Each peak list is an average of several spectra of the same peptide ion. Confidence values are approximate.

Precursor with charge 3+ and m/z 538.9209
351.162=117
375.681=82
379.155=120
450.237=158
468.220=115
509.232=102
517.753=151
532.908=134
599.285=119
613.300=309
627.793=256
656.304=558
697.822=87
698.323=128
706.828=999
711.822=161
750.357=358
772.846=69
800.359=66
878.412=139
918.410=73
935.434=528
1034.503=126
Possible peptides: {"AMTGGYVGQHYFQR": "99%"}
Ions assigned: {"450.237": "y3", "613.300": "y4", "750.357": "y5", "375.681": "y5^2", "878.412": "y6", "935.434": "y7", "468.220": "y7^2", "1034.503": "y8", "517.753": "y8^2", "599.285": "y9^2", "627.793": "y10^2", "656.304": "y11^2", "706.828": "y12^2", "918.410": "y7-NH3", "697.822": "y12-H2O^2", "532.908": "prec-H2O^3", "379.155": "int TGGY", "698.323": "y12-H2O^2 isotope"}

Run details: Material from Zea mays was analysed. The technique used to fragment the peptides was CID.